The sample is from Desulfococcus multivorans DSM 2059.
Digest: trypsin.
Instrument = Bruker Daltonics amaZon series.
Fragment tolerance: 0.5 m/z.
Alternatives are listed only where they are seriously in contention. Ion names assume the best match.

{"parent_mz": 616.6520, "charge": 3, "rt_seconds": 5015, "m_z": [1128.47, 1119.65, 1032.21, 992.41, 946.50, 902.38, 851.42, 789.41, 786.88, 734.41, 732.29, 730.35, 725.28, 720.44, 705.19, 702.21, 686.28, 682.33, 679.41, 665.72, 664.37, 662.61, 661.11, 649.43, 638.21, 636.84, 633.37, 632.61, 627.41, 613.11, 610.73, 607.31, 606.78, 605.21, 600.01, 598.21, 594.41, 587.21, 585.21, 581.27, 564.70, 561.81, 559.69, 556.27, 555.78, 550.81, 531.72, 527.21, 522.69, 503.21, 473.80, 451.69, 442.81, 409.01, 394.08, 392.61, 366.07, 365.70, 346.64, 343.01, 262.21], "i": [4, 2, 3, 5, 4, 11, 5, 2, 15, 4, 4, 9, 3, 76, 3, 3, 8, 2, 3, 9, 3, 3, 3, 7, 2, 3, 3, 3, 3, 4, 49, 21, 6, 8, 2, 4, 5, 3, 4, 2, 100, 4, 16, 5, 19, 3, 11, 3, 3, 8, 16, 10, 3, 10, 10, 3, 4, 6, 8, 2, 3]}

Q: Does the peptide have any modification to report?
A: No, nothing to report.

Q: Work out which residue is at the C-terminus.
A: Lysine, K.

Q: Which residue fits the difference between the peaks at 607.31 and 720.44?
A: Taking the difference yields 113.13, in agreement with leucine or isoleucine (L/I), residue mass 113.08.

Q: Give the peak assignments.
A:
ion	m/z
y5	633.37
y6	730.35
y7++	394.08
y8	902.38
y8++	451.69
y10	1128.47
y10++	564.70
y12++	686.28
y13+++	503.21
b6	607.31
b7	720.44
b8++	409.01
b9	946.50
b9++	473.80
b10++	531.72
b11++	559.69
b13++	665.72
b15++	786.88
y10-H2O++	555.78
prec-H2O+++	610.73

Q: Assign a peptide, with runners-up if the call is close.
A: AGLVHEIPEDGPDLEEK (0.99)

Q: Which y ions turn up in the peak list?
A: y5, y6, y7, y8, y10, y12 and y13.